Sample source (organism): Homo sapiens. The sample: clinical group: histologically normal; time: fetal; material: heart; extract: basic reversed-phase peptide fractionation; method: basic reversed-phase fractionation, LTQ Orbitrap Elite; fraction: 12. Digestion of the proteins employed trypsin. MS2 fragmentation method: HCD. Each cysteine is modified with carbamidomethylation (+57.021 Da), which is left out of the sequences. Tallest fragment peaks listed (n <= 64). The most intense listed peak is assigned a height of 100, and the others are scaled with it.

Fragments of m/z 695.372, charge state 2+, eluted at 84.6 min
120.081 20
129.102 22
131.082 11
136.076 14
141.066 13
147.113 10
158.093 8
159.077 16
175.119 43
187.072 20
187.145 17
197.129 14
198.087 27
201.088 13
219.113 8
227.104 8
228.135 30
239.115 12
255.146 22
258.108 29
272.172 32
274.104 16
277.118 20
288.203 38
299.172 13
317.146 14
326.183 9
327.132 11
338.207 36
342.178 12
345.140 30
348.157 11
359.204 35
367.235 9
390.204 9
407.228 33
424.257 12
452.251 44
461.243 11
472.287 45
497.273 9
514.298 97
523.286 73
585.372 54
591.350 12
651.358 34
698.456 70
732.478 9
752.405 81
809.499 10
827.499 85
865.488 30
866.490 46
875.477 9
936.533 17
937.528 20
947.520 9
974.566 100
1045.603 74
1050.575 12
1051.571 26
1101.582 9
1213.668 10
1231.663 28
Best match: ASGQ[Deamidated]AFELILSPR (99%)
PTMs: deamidation on Q4
Molecular formula: C62H100N16O20
Monoisotopic mass: 1388.7300 Da
Intensity explained: 58%
Bonds covered: 10 of 12
Protein match: Stathmin (STMN1, P16949)
Residues: 15-27
Taxon: Homo sapiens
Observed mass: 1388.729 Da
Matched peaks:
imm(F) 120.081
a2 131.082
b2-H2O 141.066
y1-NH3 158.093
b2 159.077
y1 175.119
internal-GQ[Deamidated] 187.072
b3-H2O 198.087
internal-Q[Deamidated]A 201.088
internal-AF 219.113
y2-NH3 255.146
internal-GQ[Deamidated]A 258.108
y2 272.172
internal-SGQ[Deamidated] 274.104
internal-FE 277.118
a4 317.146
b4-H2O 327.132
y3-NH3 342.178
b4 345.140
internal-Q[Deamidated]AF 348.157
y3 359.204
internal-FEL 390.204
internal-AFEL 461.243
y4 472.287
y9-H2O^2 514.298
y5 585.372
y6 698.456
y7 827.499
y8 974.566
y9 1045.603
y11-H2O 1213.668
y11 1231.663